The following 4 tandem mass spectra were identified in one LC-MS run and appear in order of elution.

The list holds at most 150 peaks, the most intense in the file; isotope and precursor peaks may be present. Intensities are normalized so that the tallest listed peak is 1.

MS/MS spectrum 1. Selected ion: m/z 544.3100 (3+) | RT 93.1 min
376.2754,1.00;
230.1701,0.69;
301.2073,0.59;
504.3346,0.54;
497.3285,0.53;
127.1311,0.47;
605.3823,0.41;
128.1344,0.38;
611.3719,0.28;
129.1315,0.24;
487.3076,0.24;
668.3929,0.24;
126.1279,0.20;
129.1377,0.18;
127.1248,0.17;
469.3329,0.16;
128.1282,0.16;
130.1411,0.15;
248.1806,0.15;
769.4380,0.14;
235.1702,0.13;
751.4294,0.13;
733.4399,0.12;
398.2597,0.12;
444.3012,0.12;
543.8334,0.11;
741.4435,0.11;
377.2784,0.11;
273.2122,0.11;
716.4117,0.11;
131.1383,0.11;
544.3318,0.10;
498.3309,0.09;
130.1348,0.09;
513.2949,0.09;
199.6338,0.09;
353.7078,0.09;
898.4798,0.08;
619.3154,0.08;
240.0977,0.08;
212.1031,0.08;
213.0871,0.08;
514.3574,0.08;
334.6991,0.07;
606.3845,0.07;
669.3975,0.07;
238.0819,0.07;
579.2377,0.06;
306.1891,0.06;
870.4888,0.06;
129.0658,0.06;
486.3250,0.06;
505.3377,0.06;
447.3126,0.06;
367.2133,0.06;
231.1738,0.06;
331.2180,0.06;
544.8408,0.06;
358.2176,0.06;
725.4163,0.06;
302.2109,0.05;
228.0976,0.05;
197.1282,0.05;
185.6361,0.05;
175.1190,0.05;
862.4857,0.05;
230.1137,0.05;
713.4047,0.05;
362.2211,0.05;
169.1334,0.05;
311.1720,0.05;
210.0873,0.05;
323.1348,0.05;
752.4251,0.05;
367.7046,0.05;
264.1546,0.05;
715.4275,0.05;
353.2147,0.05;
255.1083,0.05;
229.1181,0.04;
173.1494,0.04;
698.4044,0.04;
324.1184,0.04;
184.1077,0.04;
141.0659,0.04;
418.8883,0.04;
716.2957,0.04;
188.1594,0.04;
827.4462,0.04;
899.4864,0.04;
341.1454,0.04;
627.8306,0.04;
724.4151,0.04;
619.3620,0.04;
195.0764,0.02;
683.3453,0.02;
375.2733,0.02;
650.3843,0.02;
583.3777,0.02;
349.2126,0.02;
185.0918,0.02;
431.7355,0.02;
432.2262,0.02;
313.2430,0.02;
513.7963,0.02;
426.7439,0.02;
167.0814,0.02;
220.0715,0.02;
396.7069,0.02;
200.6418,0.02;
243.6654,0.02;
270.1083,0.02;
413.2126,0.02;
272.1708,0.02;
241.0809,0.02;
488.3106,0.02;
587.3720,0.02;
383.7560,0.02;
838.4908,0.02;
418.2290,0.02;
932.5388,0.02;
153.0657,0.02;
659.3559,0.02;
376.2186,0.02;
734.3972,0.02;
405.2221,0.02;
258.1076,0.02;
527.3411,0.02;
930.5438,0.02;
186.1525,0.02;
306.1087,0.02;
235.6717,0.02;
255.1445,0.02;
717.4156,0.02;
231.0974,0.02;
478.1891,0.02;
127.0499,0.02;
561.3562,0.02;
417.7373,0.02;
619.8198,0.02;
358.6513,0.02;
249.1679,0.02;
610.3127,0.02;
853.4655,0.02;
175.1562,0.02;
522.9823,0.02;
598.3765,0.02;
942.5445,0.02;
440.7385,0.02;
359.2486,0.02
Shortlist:
  [TMT6plex]-APVNGTEQTQK[TMT6plex], probability 0.99
Modified residues: a TMT 6/10/11-plex tag on the N-terminus and a TMT 6/10/11-plex tag on K11
Elemental formula: C64[13C]8H121N17[15N]2O23
Monoisotopic mass: 1629.9092 Da
Protein: Tight junction protein 1 (TJP1, Q07157)
Ion assignments: y1 376.2754 | whole tag 230.1701 | b1 301.2073 | y2 504.3346 | b3 497.3285 | reporter ion 127.1311 | y3 605.3823 | reporter ion 128.1344 | b4 611.3719 | reporter ion 129.1315 | y2-NH3 487.3076 | b5 668.3929 | reporter ion 126.1279 | reporter ion 129.1377 | reporter ion 127.1248 | a3 469.3329 | reporter ion 128.1282 | reporter ion 130.1411 | b6 769.4380 | b6-H2O 751.4294 | y4 733.4399 | b2 398.2597 | a6 741.4435 | y1 isotope 377.2784 | a1 273.2122 | y4-NH3 716.4117 | reporter ion 131.1383 | b3 isotope 498.3309 | reporter ion 130.1348 | b7 898.4798 | EQ-H2O internal 240.0977 | QT-H2O internal 212.1031 | TE-H2O internal 213.0871 | y3 isotope 606.3845 | b5 isotope 669.3975 | a7 870.4888 | y2-H2O 486.3250 | y2 isotope 505.3377 | whole tag isotope 231.1738 | y4-H2O(2+) 358.2176 | b1 isotope 302.2109 | PV internal 197.1282 | y5 862.4857 | QT internal 230.1137 | PV-CO internal 169.1334 | PVN internal 311.1720 | y4-H2O 715.4275 | b7 isotope 899.4864 | b5-H2O 650.3843 | a4 583.3777 | y2-NH3 isotope 488.3106 | y3-H2O 587.3720 | EQ internal 258.1076 | y4-NH3 isotope 717.4156 | TE internal 231.0974 | y1-NH3 359.2486

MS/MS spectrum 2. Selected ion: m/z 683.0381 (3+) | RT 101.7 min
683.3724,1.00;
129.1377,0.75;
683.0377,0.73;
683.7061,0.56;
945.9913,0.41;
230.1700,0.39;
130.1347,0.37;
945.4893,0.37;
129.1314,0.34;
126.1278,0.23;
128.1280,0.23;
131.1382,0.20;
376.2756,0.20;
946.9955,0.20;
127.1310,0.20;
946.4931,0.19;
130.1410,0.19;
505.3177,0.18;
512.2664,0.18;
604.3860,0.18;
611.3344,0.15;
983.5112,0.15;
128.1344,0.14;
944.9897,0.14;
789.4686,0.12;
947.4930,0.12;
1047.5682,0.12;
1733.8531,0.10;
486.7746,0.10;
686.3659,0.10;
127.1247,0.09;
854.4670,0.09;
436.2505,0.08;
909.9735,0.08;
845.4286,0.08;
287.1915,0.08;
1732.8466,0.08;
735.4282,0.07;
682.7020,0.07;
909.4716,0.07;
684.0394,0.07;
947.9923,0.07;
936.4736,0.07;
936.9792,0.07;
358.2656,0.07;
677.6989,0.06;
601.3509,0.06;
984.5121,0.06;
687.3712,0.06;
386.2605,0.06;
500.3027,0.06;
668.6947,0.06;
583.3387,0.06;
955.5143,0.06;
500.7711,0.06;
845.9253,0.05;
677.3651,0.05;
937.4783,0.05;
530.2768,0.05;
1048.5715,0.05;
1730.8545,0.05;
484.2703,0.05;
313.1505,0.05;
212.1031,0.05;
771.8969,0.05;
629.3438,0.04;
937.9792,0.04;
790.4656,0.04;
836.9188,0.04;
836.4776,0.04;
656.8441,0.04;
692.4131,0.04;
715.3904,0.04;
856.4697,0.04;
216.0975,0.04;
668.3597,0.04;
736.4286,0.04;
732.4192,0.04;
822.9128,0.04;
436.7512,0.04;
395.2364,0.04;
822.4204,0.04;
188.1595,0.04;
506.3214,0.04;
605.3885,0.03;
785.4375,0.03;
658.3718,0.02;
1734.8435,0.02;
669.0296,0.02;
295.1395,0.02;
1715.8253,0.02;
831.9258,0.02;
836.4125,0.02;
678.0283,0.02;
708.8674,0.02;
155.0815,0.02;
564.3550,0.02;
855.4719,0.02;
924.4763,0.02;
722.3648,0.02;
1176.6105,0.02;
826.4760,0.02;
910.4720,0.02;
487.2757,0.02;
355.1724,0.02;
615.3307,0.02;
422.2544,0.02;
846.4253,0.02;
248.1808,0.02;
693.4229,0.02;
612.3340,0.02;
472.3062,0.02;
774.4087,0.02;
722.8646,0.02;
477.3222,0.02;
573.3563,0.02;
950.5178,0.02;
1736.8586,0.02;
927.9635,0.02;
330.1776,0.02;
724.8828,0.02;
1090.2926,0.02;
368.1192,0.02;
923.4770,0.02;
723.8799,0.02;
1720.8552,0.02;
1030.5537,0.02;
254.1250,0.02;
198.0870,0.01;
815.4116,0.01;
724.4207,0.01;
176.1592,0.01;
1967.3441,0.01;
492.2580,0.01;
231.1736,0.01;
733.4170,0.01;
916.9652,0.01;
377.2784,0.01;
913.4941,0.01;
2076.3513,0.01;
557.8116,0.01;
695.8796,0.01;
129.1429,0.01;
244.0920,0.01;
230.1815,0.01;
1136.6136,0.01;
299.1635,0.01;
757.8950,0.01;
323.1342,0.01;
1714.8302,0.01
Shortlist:
  [TMT6plex]-GVNTGGREPNTMVEK[TMT6plex], probability 0.99
Modified residues: a TMT 6/10/11-plex tag on the N-terminus and a TMT 6/10/11-plex tag on K15
Elemental formula: C80[13C]8H149N23[15N]2O28S
Monoisotopic mass: 2046.0934 Da
Protein: Transport and Golgi organization protein 1 homolog (MIA3, Q5JRA6)
Ion assignments: precursor(3+) isotope 683.3724 | reporter ion 129.1377 | precursor(3+) 683.0377 | precursor(3+) 2nd isotope 683.7061 | whole tag 230.1700 | reporter ion 130.1347 | reporter ion 129.1314 | reporter ion 126.1278 | reporter ion 128.1280 | reporter ion 131.1382 | y1 376.2756 | reporter ion 127.1310 | reporter ion 130.1410 | y2 505.3177 | y3 604.3860 | b8-NH3 983.5112 | reporter ion 128.1344 | y7 1047.5682 | y10-H2O(2+) 686.3659 | reporter ion 127.1247 | b7-NH3 854.4670 | b7(2+) 436.2505 | b1 287.1915 | y4 735.4282 | precursor(3+) 3rd isotope 684.0394 | a2 358.2656 | precursor-NH3(3+) isotope 677.6989 | b4 601.3509 | b8-NH3 isotope 984.5121 | b2 386.2605 | b3 500.3027 | b4-H2O 583.3387 | b8(2+) 500.7711 | precursor-NH3(3+) 677.3651 | y7 isotope 1048.5715 | PNT internal 313.1505 | b13(2+) 771.8969 | b14(2+) isotope 836.9188 | y5 836.4776 | b11(2+) 656.8441 | b6 715.3904 | TGG internal 216.0975 | y4 isotope 736.4286 | b7(2+) isotope 436.7512 | y13-H2O(2+) 822.4204 | y2 isotope 506.3214 | y3 isotope 605.3885 | b5 658.3718 | PNT-H2O internal 295.1395 | b14(2+) 836.4125 | precursor-NH3(3+) 2nd isotope 678.0283 | b7-NH3 isotope 855.4719 | b12(2+) 722.3648 | y8 1176.6105 | a3 472.3062 | y12(2+) 774.4087 | b12(2+) isotope 722.8646 | a4 573.3563 | y6 950.5178 | y11(2+) 723.8799 | TGG-H2O internal 198.0870 | b8-NH3(2+) 492.2580 | whole tag isotope 231.1736 | y1 isotope 377.2784 | reporter ion 129.1429

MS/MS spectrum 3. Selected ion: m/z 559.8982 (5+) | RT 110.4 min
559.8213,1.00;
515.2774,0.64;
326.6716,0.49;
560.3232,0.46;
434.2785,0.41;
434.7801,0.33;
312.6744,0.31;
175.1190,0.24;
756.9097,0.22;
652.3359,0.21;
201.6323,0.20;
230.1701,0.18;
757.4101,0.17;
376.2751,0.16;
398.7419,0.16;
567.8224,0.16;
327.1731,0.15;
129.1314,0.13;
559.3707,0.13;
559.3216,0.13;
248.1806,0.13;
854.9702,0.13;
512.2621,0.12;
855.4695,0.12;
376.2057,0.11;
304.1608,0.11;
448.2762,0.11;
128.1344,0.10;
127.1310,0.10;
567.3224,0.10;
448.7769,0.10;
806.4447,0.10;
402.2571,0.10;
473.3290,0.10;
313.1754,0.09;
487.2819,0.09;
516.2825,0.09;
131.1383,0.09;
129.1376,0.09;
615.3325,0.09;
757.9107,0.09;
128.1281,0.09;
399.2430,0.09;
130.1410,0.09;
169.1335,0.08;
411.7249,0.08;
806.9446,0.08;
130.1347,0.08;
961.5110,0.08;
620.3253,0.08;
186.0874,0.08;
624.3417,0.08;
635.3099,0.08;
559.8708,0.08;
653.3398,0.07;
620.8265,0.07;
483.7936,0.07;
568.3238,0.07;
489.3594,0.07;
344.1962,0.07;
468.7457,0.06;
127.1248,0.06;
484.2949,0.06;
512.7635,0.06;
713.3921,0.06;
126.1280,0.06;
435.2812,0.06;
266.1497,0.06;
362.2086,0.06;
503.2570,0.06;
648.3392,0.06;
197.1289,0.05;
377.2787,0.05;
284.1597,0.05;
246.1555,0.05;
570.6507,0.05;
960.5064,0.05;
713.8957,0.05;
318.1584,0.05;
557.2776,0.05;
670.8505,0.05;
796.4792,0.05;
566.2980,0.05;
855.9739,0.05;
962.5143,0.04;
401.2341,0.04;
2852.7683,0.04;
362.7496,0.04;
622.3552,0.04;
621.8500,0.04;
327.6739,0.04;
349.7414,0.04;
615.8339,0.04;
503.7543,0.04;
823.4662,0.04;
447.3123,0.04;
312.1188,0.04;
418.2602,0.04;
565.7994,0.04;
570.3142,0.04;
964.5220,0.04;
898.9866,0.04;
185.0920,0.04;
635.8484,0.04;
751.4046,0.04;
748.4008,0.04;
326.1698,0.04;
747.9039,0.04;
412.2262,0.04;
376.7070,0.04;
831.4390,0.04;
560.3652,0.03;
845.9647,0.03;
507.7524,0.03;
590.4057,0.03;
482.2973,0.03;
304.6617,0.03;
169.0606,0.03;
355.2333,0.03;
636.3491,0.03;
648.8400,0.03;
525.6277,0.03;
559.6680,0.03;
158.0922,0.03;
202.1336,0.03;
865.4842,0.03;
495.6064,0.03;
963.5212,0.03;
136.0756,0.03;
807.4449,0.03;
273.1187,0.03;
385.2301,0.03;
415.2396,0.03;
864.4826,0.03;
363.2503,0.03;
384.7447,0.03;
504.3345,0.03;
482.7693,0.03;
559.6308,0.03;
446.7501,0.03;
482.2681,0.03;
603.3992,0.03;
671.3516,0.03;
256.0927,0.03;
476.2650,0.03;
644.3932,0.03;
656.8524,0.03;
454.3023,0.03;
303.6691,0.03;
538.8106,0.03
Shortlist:
  [TMT6plex]-NGNHVANSPVSIM[Oxidation]VVQSEIGDARR, probability 0.90
Modified residues: a TMT 6/10/11-plex tag on the N-terminus and oxidation on M13
Elemental formula: C113[13C]4H196N37[15N]O39S
Monoisotopic mass: 2794.4347 Da
Protein: Filamin-B (FLNB, O75369)
Ion assignments: b3 515.2774 | b4(2+) 326.6716 | y1 175.1190 | b4 652.3359 | y3(2+) 201.6323 | whole tag 230.1701 | b4(2+) isotope 327.1731 | reporter ion 129.1314 | b8(2+) 512.2621 | b5(2+) 376.2057 | reporter ion 128.1344 | reporter ion 127.1310 | y3 402.2571 | a3 487.2819 | b3 isotope 516.2825 | reporter ion 131.1383 | reporter ion 129.1376 | y11(2+) 615.3325 | reporter ion 128.1281 | reporter ion 130.1410 | b6(2+) 411.7249 | reporter ion 130.1347 | a4 624.3417 | b4-NH3 635.3099 | b4 isotope 653.3398 | y6(2+) 344.1962 | b7(2+) 468.7457 | reporter ion 127.1248 | b8(2+) isotope 512.7635 | reporter ion 126.1280 | SPV-H2O internal 266.1497 | b8-H2O(2+) 503.2570 | SPV internal 284.1597 | b4-NH3(2+) 318.1584 | y5-NH3 557.2776 | y10(2+) isotope 566.2980 | b2 401.2341 | b4(2+) 2nd isotope 327.6739 | y11(2+) isotope 615.8339 | b8-H2O(2+) isotope 503.7543 | y10(2+) 565.7994 | b5 751.4046 | b6(2+) isotope 412.2262 | b5(2+) isotope 376.7070 | y9-NH3(2+) 507.7524 | y1-NH3 158.0922 | y3(2+) isotope 202.1336 | ANS internal 273.1187 | y3-NH3 385.2301

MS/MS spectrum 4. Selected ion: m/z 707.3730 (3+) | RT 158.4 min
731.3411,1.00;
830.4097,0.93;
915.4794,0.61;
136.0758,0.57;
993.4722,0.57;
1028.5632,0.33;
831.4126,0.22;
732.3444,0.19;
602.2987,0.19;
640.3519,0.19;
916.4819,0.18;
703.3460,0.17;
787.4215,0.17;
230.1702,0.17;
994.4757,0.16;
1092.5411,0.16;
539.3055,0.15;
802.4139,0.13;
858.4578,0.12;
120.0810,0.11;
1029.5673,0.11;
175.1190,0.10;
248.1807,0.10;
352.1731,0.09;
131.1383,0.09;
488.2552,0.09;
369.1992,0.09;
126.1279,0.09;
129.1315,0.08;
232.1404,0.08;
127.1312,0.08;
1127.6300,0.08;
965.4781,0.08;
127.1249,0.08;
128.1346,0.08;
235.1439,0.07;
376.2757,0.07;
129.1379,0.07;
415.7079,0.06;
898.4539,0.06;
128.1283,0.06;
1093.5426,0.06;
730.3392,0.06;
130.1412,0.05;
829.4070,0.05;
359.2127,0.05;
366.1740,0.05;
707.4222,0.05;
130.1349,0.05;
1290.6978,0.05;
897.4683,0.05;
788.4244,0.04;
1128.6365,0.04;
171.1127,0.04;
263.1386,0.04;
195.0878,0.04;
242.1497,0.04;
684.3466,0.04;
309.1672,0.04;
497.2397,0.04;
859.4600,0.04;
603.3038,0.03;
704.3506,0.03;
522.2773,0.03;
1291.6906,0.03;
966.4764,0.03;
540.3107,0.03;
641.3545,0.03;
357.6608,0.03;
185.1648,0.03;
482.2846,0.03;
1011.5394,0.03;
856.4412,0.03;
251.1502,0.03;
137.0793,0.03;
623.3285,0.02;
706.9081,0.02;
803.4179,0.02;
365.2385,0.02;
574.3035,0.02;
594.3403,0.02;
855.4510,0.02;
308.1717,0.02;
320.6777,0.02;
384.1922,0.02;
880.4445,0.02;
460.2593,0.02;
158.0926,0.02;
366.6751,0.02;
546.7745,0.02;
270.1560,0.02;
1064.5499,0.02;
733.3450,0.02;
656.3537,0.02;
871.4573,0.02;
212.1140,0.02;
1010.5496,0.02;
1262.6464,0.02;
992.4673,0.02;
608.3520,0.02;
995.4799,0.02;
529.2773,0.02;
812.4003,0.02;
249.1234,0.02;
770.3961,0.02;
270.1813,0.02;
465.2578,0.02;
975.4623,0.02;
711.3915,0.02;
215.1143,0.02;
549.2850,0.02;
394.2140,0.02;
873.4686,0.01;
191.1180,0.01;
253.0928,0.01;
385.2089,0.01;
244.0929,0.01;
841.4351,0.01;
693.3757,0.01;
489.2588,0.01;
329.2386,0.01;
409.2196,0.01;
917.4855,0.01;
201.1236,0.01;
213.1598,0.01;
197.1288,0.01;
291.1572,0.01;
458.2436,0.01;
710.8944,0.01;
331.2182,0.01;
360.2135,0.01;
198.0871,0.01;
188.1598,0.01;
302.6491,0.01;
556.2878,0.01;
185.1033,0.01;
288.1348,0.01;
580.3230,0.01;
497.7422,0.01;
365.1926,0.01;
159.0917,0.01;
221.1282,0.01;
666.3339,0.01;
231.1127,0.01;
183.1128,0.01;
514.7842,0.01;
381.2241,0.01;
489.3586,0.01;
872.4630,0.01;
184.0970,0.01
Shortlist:
  [TMT6plex]-EENEVYVLGAFTGLHGR, probability 0.99
Modified residues: a TMT 6/10/11-plex tag on the N-terminus
Elemental formula: C92[13C]4H147N24[15N]O29
Monoisotopic mass: 2119.0901 Da
Protein: Pantetheine hydrolase VNN2 (VNN2, O95498)
Ion assignments: b4 731.3411 | b5 830.4097 | y9 915.4794 | imm(Y) 136.0758 | b6 993.4722 | y10 1028.5632 | b5 isotope 831.4126 | b4 isotope 732.3444 | b3 602.2987 | y6 640.3519 | y9 isotope 916.4819 | a4 703.3460 | y7 787.4215 | whole tag 230.1702 | b6 isotope 994.4757 | b7 1092.5411 | y5 539.3055 | a5 802.4139 | y8 858.4578 | imm(F) 120.0810 | y10 isotope 1029.5673 | y1 175.1190 | y3-NH3 352.1731 | reporter ion 131.1383 | b2 488.2552 | y3 369.1992 | reporter ion 126.1279 | reporter ion 129.1315 | y2 232.1404 | reporter ion 127.1312 | y11 1127.6300 | a6 965.4781 | reporter ion 127.1249 | reporter ion 128.1346 | VY-CO internal 235.1439 | reporter ion 129.1379 | y9-NH3 898.4539 | reporter ion 128.1283 | b7 isotope 1093.5426 | reporter ion 130.1412 | b1 359.2127 | reporter ion 130.1349 | y12 1290.6978 | y9-H2O 897.4683 | y7 isotope 788.4244 | y11 isotope 1128.6365 | LG internal 171.1127 | VY internal 263.1386 | HG internal 195.0878 | LGA internal 242.1497 | y8 isotope 859.4600 | b3 isotope 603.3038 | a4 isotope 704.3506 | y5-NH3 522.2773 | y12 isotope 1291.6906 | a6 isotope 966.4764 | y5 isotope 540.3107 | y6 isotope 641.3545 | VL-CO internal 185.1648 | y4 482.2846 | y10-NH3 1011.5394 | LH internal 251.1502 | imm(Y) isotope 137.0793 | y6-NH3 623.3285 | a5 isotope 803.4179 | a3 574.3035 | GLH internal 308.1717 | y6(2+) 320.6777 | a2 460.2593 | y1-NH3 158.0926 | y5(2+) 270.1560 | a7 1064.5499 | b4 2nd isotope 733.3450 | y10-H2O 1010.5496 | b9 1262.6464 | b6 2nd isotope 995.4799 | b5-H2O 812.4003 | FT internal 249.1234 | y7-NH3 770.3961 | VLG internal 270.1813 | y4-NH3 465.2578 | b6-H2O 975.4623 | y2-NH3 215.1143 | y7(2+) 394.2140 | y7-H2O(2+) 385.2089 | EN internal 244.0929 | y8-NH3 841.4351 | b2 isotope 489.2588 | TGLH internal 409.2196 | y9 2nd isotope 917.4855 | VL internal 213.1598 | y9(2+) 458.2436 | a1 331.2182 | b1 isotope 360.2135 | y3(2+) 185.1033 | GLHG internal 365.1926 | FT-CO internal 221.1282 | FT-H2O internal 231.1127 | y10(2+) 514.7842

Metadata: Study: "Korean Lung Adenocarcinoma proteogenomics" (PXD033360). The sample originates from Homo sapiens. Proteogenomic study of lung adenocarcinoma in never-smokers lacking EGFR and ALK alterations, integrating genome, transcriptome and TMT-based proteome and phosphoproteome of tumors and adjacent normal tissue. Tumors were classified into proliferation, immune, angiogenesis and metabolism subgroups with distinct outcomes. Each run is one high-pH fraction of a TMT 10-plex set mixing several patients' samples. Digestion: trypsin. Note that the data were acquired on Q Exactive with HCD fragmentation.